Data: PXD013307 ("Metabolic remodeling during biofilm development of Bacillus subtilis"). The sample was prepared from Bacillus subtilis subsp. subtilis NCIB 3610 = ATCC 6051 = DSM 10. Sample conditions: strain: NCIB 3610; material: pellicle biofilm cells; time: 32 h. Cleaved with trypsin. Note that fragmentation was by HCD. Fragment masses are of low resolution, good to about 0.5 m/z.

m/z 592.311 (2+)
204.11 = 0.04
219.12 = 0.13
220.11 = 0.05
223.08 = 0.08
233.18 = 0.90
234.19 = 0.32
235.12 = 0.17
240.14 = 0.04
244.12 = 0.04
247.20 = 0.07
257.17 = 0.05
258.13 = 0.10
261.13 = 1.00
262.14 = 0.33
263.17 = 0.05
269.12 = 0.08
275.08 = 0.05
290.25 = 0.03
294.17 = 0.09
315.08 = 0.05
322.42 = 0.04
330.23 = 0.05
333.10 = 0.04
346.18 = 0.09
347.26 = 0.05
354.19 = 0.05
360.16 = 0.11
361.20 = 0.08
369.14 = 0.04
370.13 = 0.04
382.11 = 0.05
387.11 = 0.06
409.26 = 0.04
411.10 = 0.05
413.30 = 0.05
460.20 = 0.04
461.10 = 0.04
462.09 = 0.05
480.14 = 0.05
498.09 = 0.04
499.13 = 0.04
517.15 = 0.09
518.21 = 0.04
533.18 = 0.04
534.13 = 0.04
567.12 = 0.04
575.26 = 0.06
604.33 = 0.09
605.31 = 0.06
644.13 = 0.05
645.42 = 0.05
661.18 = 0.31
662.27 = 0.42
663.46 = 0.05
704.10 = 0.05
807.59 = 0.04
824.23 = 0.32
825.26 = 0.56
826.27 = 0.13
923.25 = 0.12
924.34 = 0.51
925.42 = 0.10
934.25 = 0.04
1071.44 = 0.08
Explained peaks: y2 275.08; y3 346.18; y4 460.20; y5 517.15; y6 604.33; y7 661.18; y8 824.23; y9 923.25; b2 261.13; b3 360.16; y2-H2O 257.17; y2-NH3 258.13; y7-NH3 644.13; a2 233.18; y5 isotope 518.21
Likeliest peptide: IFVYGSGNAQK - 99%
Modified residues: none
Calculated monoisotopic mass: 1182.6033 Da
Share of listed intensity explained: 42%
Cleavages seen: 8 of 10
Species: Bacillus subtilis
Measured neutral mass: 1182.607 Da